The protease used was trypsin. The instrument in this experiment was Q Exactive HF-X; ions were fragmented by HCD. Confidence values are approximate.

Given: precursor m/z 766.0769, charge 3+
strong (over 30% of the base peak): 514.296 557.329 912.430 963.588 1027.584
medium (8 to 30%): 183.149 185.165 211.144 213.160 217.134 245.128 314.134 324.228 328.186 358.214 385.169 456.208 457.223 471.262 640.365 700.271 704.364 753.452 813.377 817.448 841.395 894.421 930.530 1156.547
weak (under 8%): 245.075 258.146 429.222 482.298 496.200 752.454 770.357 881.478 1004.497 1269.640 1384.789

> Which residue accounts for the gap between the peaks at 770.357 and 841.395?
Observed 71.038, residue mass 71.037, matched to alanine (A).

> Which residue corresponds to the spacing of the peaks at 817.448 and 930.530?
The step is 113.082; leucine or isoleucine (L/I) has residue mass 113.084 and matches it.

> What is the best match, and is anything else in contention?
LVDEPTDAAPFLPLLM(ox)PALEK
Estimated confidence: 0.99

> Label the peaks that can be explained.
{"183.149": "internal LP-CO", "185.165": "a2", "211.144": "internal LP", "213.160": "b2", "217.134": "internal PF-CO", "245.075": "internal DE", "245.128": "internal PF", "258.146": "y2-H2O", "314.134": "internal PTD", "324.228": "internal LPL", "328.186": "b3", "358.214": "internal PFL", "385.169": "internal PTDA", "456.208": "internal PTDAA", "471.262": "internal PLLM(ox)", "482.298": "y9-CH4SO²⁺", "514.296": "y9²⁺", "557.329": "y5", "640.365": "y6-CH4SO", "704.364": "y6", "753.452": "y7-CH4SO", "770.357": "b7", "817.448": "y7", "841.395": "b8", "894.421": "b9-H2O", "912.430": "b9", "930.530": "y8", "963.588": "y9-CH4SO", "1027.584": "y9", "1156.547": "b11", "1269.640": "b12", "1384.789": "y12"}